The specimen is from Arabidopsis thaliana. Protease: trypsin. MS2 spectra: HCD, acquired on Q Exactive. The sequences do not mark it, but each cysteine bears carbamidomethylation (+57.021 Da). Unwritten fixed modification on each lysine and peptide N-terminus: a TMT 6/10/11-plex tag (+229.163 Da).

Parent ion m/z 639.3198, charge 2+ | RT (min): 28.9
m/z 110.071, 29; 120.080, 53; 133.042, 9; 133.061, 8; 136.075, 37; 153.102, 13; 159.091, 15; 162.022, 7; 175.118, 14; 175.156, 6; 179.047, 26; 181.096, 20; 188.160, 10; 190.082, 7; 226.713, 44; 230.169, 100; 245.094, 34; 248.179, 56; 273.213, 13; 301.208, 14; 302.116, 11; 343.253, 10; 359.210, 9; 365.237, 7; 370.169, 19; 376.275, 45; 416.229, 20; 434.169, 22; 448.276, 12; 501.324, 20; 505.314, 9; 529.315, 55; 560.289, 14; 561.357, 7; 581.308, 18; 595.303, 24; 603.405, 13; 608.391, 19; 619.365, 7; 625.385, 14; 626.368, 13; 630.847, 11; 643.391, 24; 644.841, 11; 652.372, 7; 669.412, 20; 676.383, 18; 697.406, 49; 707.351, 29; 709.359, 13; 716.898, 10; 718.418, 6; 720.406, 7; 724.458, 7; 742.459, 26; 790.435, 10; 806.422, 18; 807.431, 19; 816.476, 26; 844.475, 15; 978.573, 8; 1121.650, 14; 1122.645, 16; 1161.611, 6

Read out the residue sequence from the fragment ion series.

The precursor at m/z 639.3198 with charge 2+ has a neutral mass of 1276.625 Da.

The y ladder begins at 19.018 (water plus a proton) and is read from the C-terminus:
y1 133.061: +114.043 = N
y2 190.082: +57.021 = G
y4 434.169: +244.087 = tentatively D + E, or M(+15.99) + P, order unknown
From: last y ion; to: whole peptide (MH+); difference: 843.46 = an unread stretch

Stepping through the b ions from the N-terminus, beginning from a proton (1.007):
b1 359.210: +358.203 = E with the terminal +229.16
b2 416.229: +57.019 = G
b3 529.315: +113.086 = L/I
b4 626.368: +97.053 = P
b5 697.406: +71.038 = A
b6 844.475: +147.069 = F

Partial sequence: EGLPAF{244.087}GN. I and L are not distinguished.

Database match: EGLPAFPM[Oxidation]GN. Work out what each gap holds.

PM[Oxidation] accounts for the 244.087 gap (calc. 244.088).
Its calculated mass is 1276.632 Da, and the precursor gives 1276.625.

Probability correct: 99%
Labelled peaks:
- 120.08: imm(F)
- 133.06: y1+
- 190.08: y2+
- 230.17: whole tag
- 302.12: PM[Oxidation]G internal
- 359.21: b1+
- 370.17: y4-CH4SO+
- 416.23: b2+
- 434.17: y4+
- 501.32: a3+
- 529.32: b3+
- 626.37: b4+
- 669.41: a5+
- 697.41: b5+
- 816.48: a6+
- 844.48: b6+